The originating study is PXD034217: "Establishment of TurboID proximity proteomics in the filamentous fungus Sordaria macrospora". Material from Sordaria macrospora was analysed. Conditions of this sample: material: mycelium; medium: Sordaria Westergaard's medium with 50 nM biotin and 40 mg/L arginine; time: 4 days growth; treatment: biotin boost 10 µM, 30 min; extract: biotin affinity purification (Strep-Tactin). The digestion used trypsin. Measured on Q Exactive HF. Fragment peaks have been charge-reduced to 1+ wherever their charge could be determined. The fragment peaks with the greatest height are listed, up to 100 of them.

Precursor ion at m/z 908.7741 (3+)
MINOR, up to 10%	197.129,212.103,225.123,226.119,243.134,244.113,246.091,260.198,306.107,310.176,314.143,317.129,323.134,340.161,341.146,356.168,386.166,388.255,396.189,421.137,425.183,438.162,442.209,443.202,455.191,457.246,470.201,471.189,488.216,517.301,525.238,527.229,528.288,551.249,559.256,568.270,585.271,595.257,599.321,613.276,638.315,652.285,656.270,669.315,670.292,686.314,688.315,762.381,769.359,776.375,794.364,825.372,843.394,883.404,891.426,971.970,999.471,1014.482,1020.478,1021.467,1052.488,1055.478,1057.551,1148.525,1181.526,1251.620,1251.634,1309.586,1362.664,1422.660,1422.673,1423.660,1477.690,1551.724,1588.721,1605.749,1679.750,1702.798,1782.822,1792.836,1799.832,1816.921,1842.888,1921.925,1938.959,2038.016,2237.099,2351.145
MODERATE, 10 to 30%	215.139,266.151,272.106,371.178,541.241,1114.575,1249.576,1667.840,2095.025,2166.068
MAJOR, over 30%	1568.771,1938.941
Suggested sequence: EIMNAAGVPC[+71.0371]VPGYHGPEQSVEQLK
P(correct): 0.75
Alternatives: something unlisted (confidence 0.25)
Neutral mass: 2723.300 Da
Matched peaks:
ion	m/z
y2	260.198
y3	388.255
y4	517.301
y9	1057.551
y10	1114.575
y11	1251.634
y14	1568.771
y15	1667.840
y17	1938.941
y18	2038.016
y19	2095.025
y20	2166.068
y21	2237.099
y22	2351.145
b2	243.134
b4	488.216
b5	559.256
y14-17^2+	776.375
y17-17	1921.925
b2-18	225.123
b3-18	356.168
b4-17	471.189
b5-18	541.241
b7-17	670.292
b8-17	769.359
a2	215.139
precursor^2+	1362.664
VP internal	197.129
PC[+71.0371]-28 internal	244.113
MN internal	246.091
PC[+71.0371] internal	272.106
NAAG internal	314.143
MNA internal	317.129
VPC[+71.0371] internal	371.178
PC[+71.0371]VPGY internal	688.315